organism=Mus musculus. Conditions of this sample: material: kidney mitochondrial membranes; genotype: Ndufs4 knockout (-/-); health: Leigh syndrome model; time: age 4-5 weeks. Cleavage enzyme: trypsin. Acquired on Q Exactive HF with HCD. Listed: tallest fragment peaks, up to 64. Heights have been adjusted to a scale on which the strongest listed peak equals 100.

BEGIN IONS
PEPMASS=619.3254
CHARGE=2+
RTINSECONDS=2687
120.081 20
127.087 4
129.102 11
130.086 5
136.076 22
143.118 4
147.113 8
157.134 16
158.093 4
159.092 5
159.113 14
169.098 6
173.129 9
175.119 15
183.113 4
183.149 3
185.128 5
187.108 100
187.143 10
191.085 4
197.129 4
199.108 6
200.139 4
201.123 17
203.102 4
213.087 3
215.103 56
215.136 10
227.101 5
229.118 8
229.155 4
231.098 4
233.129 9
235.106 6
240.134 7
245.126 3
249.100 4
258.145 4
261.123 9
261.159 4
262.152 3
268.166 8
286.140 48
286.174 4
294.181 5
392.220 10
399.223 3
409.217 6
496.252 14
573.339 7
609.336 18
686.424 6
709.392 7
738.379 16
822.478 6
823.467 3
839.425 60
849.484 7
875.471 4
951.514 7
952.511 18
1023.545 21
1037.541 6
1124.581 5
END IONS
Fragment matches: y1 +R = 175.119; y2 +S = 262.152; y3 +F = 409.217; y4 +S = 496.252; y5 +L = 609.336; y6 +E = 738.379; y7 +T = 839.425; y8 +I = 952.511; y9 +A = 1023.545; b2 +DV = 215.103; b3 +A = 286.140; b4 +I = 399.223; y1-NH3 = 158.093; y2-NH3 = 245.126; a2 = 187.108; a3 = 258.145; int. AI-CO = 157.134; int. LS-CO = 173.129; int. LS-H2O = 183.113; int. AI = 185.128; int. LS = 201.123; int. TE-CO = 203.102; int. TE-H2O = 213.087; int. TE = 231.098; int. SF = 235.106; int. AIT-H2O = 268.166; int. AIT = 286.174; immonium F = 120.081
Match: DVAITELSFSR
How sure: firm, 99%
PTMs: none; Molecular formula: C54H88N14O19; Calculated monoisotopic mass: 1236.6350 Da; Error: +1.0 ppm; Share of listed intensity explained: 67%; Bond coverage: 9 of 10; Residues whose order the peaks leave open: D1-V2